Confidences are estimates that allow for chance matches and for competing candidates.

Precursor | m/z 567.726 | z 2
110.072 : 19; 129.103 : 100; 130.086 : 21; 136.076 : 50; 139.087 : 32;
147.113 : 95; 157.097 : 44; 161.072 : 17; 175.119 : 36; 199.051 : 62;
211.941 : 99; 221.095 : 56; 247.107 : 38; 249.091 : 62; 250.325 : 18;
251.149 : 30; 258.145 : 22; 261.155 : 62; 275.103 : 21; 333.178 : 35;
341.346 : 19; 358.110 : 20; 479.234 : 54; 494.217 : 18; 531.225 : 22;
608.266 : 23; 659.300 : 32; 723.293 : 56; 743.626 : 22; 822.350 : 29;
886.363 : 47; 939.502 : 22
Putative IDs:
#1 M[Oxidation]TYDEAM[Oxidation]NK (prob. 99%)
Chemical formula: C45H71N11O19S2
Calculated monoisotopic mass: 1133.4369 Da
Intensity explained: 53%
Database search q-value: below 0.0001
Organism: Bacillus subtilis
Observed mass: 1133.437 Da
Order not fixed by the main ion series: A6-M7
Fragment assignments: 129.103 [y1-H2O], 130.086 [y1-NH3], 136.076 [imm. Y], 147.113 [y1], 221.095 [a2], 249.091 [b2], 261.155 [y2], 479.234 [y4], 494.217 [y8 2+], 608.266 [y5], 659.300 [y6-CH4SO], 723.293 [y6], 886.363 [y7]

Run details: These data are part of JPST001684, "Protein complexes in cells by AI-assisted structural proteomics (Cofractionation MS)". Taxon: Bacillus subtilis subsp. subtilis str. 168. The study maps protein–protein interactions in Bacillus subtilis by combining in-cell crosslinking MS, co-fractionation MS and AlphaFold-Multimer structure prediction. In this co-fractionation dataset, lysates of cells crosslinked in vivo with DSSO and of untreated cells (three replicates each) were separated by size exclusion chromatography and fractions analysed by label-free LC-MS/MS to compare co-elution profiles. Experimental condition: strain: 168. The proteins were cleaved with trypsin. What were the spectra measured on? Q Exactive.